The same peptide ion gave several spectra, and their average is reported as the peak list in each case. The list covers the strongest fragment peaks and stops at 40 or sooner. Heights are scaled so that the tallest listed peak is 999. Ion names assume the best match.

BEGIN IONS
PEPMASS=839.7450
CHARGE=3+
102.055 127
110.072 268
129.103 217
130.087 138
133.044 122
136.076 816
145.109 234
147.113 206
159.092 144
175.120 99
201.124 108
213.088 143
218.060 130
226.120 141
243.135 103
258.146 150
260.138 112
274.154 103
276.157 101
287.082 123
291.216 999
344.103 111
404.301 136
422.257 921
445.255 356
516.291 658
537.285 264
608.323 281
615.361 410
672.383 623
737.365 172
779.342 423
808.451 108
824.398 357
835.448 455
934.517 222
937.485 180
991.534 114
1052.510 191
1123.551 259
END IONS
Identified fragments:
102.055,imm E
133.044,imm C(cam)
136.076,imm Y
145.109,whole tag
201.124,int LS
218.060,int GC[Carbamidomethyl]
258.146,int SVA
260.138,y3-H2O++
291.216,y1
422.257,y2
445.255,b3
516.291,b4
537.285,y3
608.323,y4
615.361,b5
672.383,b6
737.365,y5
824.398,y6
835.448,b7
934.517,b8
937.485,y7
991.534,b9
1052.510,y8
1123.551,y9
Possible sequences: {"[iTRAQ4plex]-NSVAVGYVGC[Carbamidomethyl]GSVADLSEADMK[iTRAQ4plex]": "99%"}
PTMs: an iTRAQ 4-plex tag on the N-terminus, carbamidomethylation on C10 and an iTRAQ 4-plex tag on K22
Elemental formula: C100[13C]6H173N27[15N]2O37S2
Monoisotopic mass: 2516.2131 Da
Bonds covered: 16 of 21
From protein: Leucine aminopeptidase (LAP, Q8IL11)
Protein positions: 183-204

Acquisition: Sampled organism(s): Plasmodium falciparum. Which fragmentation method? HCD.